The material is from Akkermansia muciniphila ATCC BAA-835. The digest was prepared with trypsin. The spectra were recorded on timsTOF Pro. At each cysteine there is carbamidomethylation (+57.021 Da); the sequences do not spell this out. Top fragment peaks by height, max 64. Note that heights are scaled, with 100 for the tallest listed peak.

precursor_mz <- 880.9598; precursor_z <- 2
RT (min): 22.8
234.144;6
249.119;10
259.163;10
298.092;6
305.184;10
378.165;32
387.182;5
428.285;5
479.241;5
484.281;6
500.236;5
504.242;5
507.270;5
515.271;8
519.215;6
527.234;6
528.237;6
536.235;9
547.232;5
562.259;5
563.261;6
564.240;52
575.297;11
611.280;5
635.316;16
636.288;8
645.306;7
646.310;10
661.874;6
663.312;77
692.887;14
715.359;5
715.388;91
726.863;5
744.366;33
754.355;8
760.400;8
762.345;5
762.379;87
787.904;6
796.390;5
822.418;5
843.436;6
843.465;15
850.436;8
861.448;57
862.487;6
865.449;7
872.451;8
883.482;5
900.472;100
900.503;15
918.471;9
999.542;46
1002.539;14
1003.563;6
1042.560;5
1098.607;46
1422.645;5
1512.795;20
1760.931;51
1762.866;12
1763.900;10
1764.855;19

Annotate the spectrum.
y(2) +SK: 234.144
y(3) +A: 305.184
y(7): 715.388
y(8) +Q: 843.465
y(9) +G: 900.472
y(10) +V: 999.542
y(11) +V: 1098.607
y(14) +EWV: 1512.795
b(2) +TF: 249.119
b(3) +E: 378.165
b(4) +W: 564.240
b(5) +V: 663.312
b(6) +V: 762.379
b(7) +V: 861.448
b(8) +G: 918.471
b(5)-H2O: 645.306
b(6)-H2O: 744.366
b(7)-H2O: 843.436
a(5): 635.316
precursor-NH3++: 872.451

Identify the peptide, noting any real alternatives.
TFEWVVVGQPLAEASK (99%)

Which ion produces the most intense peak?
m/z: 900.472 | Ion: y(9) | Description: the last 9 residues (GQPLAEASK), charge 1+

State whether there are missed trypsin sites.
Missed cleavages: none.